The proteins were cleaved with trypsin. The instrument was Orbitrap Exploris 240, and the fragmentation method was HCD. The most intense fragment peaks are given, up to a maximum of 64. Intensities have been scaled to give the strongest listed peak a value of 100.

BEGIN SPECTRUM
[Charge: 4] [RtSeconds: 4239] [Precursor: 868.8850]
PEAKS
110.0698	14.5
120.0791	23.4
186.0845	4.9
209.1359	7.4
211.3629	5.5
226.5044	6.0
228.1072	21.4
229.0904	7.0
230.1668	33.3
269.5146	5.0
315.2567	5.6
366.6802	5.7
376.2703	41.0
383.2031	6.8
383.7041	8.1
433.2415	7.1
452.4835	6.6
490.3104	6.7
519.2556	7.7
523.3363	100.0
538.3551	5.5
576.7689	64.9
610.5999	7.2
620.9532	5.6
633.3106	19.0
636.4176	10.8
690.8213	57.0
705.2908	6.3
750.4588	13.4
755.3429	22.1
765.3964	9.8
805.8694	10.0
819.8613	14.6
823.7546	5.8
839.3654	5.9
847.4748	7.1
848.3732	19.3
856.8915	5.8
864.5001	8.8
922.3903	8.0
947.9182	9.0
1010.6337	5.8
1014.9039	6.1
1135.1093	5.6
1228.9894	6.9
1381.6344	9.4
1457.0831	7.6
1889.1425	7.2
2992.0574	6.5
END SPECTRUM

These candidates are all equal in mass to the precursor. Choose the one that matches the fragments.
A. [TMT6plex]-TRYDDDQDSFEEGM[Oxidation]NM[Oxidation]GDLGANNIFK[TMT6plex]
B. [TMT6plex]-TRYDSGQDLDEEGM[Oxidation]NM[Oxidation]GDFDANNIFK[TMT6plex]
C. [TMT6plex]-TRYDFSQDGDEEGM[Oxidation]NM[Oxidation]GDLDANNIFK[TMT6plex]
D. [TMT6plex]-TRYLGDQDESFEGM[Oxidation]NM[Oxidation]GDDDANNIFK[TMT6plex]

Option B, [TMT6plex]-TRYDSGQDLDEEGM[Oxidation]NM[Oxidation]GDFDANNIFK[TMT6plex]. Matched ions (b and y): 7 for A, 14 for B, 7 for C and 5 for D.

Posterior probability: 0.99
Annotation: y(1) 376.2703; y(2) 523.3363; y(3) 636.4176; y(4) 750.4588; y(5) 864.5001; b(4) 765.3964; b(4)(2+) 383.2031; b(7)(2+) 519.2556; b(8)(2+) 576.7689; b(9)(2+) 633.3106; b(10)(2+) 690.8213; b(11)(2+) 755.3429; b(12)(2+) 819.8613; b(13)(2+) 848.3732; y(5)-NH3 847.4748; b(13)-H2O(2+) 839.3654; int GQ 186.0845; int NN 229.0904; imm(F) 120.0791; cleaved tag 230.1668